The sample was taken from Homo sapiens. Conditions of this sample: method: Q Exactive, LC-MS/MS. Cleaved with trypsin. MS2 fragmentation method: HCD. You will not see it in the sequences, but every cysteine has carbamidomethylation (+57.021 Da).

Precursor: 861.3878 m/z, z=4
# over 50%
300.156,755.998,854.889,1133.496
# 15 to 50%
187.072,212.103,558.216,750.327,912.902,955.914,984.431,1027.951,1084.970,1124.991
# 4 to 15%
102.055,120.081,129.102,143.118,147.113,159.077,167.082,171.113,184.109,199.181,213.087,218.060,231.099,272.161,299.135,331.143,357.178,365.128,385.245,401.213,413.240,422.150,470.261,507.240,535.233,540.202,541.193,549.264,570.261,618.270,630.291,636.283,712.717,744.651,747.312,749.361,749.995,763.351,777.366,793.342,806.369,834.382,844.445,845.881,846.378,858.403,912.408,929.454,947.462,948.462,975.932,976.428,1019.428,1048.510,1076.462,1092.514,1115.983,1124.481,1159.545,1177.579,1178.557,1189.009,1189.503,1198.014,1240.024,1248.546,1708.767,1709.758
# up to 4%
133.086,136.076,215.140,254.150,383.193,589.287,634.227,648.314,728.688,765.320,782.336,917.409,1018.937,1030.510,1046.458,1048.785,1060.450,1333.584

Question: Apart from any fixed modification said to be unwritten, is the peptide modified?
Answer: Nope.

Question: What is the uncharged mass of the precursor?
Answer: Multiplying (m/z − 1.00728) by 4 gives a neutral mass of 3441.522 Da.

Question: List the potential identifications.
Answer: GELLGCFGLTEPNSGSDPSSMETRAHYNSSNK (very high, 99%)

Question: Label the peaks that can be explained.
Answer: 147.113 y1 | 549.264 y5 | 589.287 y10 2+ | 806.369 y14 2+ | 1708.767 y15 | 854.889 y15 2+ | 570.261 y15 3+ | 912.408 y16 2+ | 955.914 y17 2+ | 984.431 y18 2+ | 1027.951 y19 2+ | 1084.970 y20 2+ | 1133.496 y21 2+ | 755.998 y21 3+ | 1198.014 y22 2+ | 1248.546 y23 2+ | 1333.584 y25 2+ | 187.072 b2 | 300.156 b3 | 413.240 b4 | 470.261 b5 | 630.291 b6 | 777.366 b7 | 834.382 b8 | 947.462 b9 | 1048.510 b10 | 129.102 y1-H2O | 845.881 y15-H2O 2+ | 846.378 y15-NH3 2+ | 1018.937 y19-H2O 2+ | 1019.428 y19-NH3 2+ | 1076.462 y20-NH3 2+ | 1124.481 y21-H2O 2+ | 1124.991 y21-NH3 2+ | 1189.009 y22-H2O 2+ | 1189.503 y22-NH3 2+ | 1240.024 y23-NH3 2+ | 929.454 b9-H2O | 1030.510 b10-H2O | 1159.545 b11-H2O | 159.077 a2 | 272.161 a3 | 385.245 a4 | 749.361 a7 | 143.118 int(LG-CO) | 171.113 int(LG) | 184.109 int(PN-CO) | 212.103 int(PN) | 213.087 int(DP) | 215.140 int(LT) | 218.060 int(GC) | 231.099 int(TE) | 299.135 int(PNS) | 331.143 int(LGC) | 365.128 int(GCF) | 422.150 int(GCFG) | 558.216 int(PNSGSD) | 102.055 immonium E | 120.081 immonium F | 136.076 immonium Y | 912.902 y16 2+ M+1 | 948.462 b9 M+1 | 1709.758 y15 M+1

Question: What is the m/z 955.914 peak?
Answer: The ion y17 2+ gives the peak at m/z 955.914; it corresponds to the last 17 residues (SDPSSMETRAHYNSSNK), charge 2+.

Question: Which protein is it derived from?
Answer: Glutaryl-CoA dehydrogenase, mitochondrial (GCDH, Q92947), residues 171 to 202.